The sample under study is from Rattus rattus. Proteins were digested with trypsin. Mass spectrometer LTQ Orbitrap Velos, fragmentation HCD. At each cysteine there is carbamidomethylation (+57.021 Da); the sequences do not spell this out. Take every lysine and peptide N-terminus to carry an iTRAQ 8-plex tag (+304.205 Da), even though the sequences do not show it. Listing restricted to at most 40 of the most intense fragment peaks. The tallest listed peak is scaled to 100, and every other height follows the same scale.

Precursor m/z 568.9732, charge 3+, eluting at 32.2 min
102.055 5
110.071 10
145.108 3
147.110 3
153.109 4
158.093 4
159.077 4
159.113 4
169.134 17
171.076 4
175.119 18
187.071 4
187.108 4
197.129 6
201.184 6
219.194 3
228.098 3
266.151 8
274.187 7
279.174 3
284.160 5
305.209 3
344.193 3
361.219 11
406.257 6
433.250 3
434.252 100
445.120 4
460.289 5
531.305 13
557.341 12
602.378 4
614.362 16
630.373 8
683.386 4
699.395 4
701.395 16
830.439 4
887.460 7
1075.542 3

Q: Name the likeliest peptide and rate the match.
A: EPVSTGESGPVSVR (very strong)

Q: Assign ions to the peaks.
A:
- 434.252: b1
- 175.119: y1
- 169.134: int. PV-CO
- 614.362: y6
- 701.395: y7
- 531.305: b2
- 557.341: y5
- 361.219: y3
- 630.373: b3
- 266.151: int. PVS-H2O
- 274.187: y2
- 887.460: y9
- 406.257: a1
- 197.129: int. PV
- 460.289: y4
- 102.055: immonium E
- 284.160: int. PVS
- 158.093: y1-NH3
- 187.071: int. GE
- 187.108: int. VS
- 159.077: int. TG
- 602.378: a3
- 830.439: y8
- 159.113: int. VS-CO
- 683.386: y7-H2O
- 699.395: b4-H2O
- 344.193: y3-NH3
- 305.209: cleaved tag
- 279.174: y5^2
- 1075.542: y11

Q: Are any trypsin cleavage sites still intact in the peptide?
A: None were missed.

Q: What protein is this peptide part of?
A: G protein-regulated inducer of neurite outgrowth 1 (Gprin1, A0A8I6AJM0, Rattus norvegicus), residues 298 to 311.

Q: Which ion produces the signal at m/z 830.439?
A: At m/z 830.439: y8, corresponding to the last 8 residues (ESGPVSVR), charge 1+.

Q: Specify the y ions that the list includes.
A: y1, y2, y3, y4, y5, y6, y7, y8, y9 and y11.